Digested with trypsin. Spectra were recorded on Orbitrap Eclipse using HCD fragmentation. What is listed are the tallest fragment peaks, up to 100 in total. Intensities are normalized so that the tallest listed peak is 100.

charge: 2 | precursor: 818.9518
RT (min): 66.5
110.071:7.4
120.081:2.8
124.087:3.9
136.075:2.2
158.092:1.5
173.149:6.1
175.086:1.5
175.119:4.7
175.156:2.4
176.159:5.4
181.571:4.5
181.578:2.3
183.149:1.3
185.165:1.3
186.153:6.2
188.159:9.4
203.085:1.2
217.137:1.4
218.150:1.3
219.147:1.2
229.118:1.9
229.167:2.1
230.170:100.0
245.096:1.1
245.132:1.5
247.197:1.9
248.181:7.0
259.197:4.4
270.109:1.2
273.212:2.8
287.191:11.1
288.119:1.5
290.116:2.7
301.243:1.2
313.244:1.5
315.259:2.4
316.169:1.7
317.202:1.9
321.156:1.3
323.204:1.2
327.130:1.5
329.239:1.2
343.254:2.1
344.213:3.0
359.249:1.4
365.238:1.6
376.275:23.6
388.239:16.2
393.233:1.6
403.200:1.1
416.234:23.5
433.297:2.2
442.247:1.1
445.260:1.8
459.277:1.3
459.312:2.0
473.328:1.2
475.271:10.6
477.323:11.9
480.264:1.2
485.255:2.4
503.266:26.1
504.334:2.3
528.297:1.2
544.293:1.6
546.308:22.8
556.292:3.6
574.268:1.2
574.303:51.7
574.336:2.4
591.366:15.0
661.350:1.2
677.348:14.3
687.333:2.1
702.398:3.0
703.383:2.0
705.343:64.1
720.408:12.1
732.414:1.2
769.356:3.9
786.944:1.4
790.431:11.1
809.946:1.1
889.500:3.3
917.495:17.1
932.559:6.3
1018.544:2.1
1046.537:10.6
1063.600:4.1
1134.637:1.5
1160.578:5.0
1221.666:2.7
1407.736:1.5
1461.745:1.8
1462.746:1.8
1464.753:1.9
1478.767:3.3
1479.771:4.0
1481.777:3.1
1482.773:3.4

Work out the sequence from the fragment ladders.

Precursor at m/z 818.9518 and 2+, hence neutral mass 1635.889 Da.

y series from the C-terminal end, starting value H2O + H+ (19.018):
y1 376.275: +357.257 = K(+229.16)
y2 477.323: +101.048 = T
y3 591.366: +114.043 = N
y4 720.408: +129.042 = E
y6 932.559: +212.151 = a gap consistent with L/I + V
y7 1063.600: +131.041 = M
y8 1134.637: +71.037 = A
y9 1221.666: +87.029 = S
From the end of the y ladder to the whole peptide (MH+): 415.23 = a gap consistent with W, or A + D, or E + G, after taking off the terminal +229.16

The b ladder begins at 1.007 (a proton) and is read from the N-terminus:
b1 287.191: +286.184 = G with the terminal +229.16
b2 416.234: +129.043 = E
b3 503.266: +87.032 = S
b4 574.303: +71.037 = A
b5 705.343: +131.040 = M
b7 917.495: +212.152 = a gap consistent with L/I + V
b8 1046.537: +129.042 = E
b9 1160.578: +114.041 = N
Whole peptide (MH+, less water) minus the last b ion: 458.31 = a gap consistent with K(+229.16) + T

Reading, N- to C-terminus: (+229.16)-GESAM[gap 212.152]ENTK(+229.16) (unresolved stretches are given as masses).

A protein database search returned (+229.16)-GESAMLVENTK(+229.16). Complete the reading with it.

Gap 212.152 -> LV (212.152)
Total: 1635.891 Da calculated, 1635.889 Da from the precursor.

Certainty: 0.99
Peak annotations: int. AM 203.085, int. ML-CO 217.137, int. VE 229.118, tag ion 230.170, int. ML 245.132, a1 259.197, int. ESA-H2O 270.109, b1 287.191, int. ESA 288.119, int. SAM 290.116, int. AML 316.169, y1-NH3 359.249, y1 376.275, a2 388.239, int. SAML 403.200, b2 416.234, y2-H2O 459.312, a3 475.271, y2 477.323, b3-H2O 485.255, b3 503.266, a4 546.308, b4-H2O 556.292, b4 574.303, y3-NH3 574.336, y3 591.366, a5 677.348, b5-H2O 687.333, y4-H2O 702.398, y4-NH3 703.383, b5 705.343, y4 720.408, precursor-H2O++ 809.946, a7 889.500, b7 917.495, y6 932.559, a8 1018.544, b8 1046.537, y7 1063.600, y8 1134.637, b9 1160.578, y9 1221.666